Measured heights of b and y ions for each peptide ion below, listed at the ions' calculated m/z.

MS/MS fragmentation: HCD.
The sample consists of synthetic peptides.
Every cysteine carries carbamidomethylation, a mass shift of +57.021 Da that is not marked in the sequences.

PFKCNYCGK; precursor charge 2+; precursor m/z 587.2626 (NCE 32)
147.113 | 0.15 = y1 / 204.134 | 0.28 = y2 / 245.128 | 0.37 = b2 / 364.165 | 0.32 = y3 /
373.223 | 0.10 = b3 / 401.155 | 0.01 = y6²⁺ / 405.684 | 0.02 = b6²⁺ / 465.202 | 0.49 = y7²⁺ /
527.228 | 0.18 = y4 / 533.254 | 0.08 = b4 / 538.736 | 0.55 = y8²⁺ / 641.271 | 0.25 = y5 /
647.297 | 0.03 = b5 / 801.302 | 1.00 = y6 / 810.360 | 0.07 = b6 / 929.397 | 0.97 = y7 /
970.391 | 0.08 = b7 / 1027.412 | 0.02 = b8 / 1076.465 | 0.47 = y8

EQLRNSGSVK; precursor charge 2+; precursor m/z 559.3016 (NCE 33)
147.113 | 1.00 = y1 / 246.181 | 0.16 = y2 / 333.213 | 0.18 = y3 / 430.751 | 0.15 = y8²⁺ /
494.780 | 0.26 = y9²⁺ / 860.495 | 0.14 = y8 / 872.422 | 0.89 = b8 / 971.490 | 0.72 = b9

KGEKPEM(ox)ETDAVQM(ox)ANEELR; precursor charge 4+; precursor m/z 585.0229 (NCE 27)
175.119 | 0.09 = y1 / 288.203 | 0.08 = y2 / 315.166 | 0.04 = b3 / 417.246 | 0.08 = y3 /
439.705 | 0.09 = y7²⁺ / 443.261 | 0.03 = b4 / 444.543 | 0.08 = b12³⁺ / 473.221 | 0.03 = b8²⁺ /
487.229 | 0.09 = b13³⁺ / 503.735 | 0.15 = y8²⁺ / 536.241 | 0.25 = b14³⁺ / 546.288 | 0.14 = y4 /
553.269 | 0.07 = y9²⁺ / 581.258 | 0.23 = b10²⁺ / 616.777 | 1.00 = b11²⁺ / 660.331 | 0.40 = y5 /
666.311 | 0.51 = b12²⁺ / 730.340 | 0.27 = b13²⁺ / 731.368 | 0.46 = y6 / 803.858 | 0.04 = b14²⁺ /
878.404 | 0.31 = y7 / 1006.462 | 0.08 = y8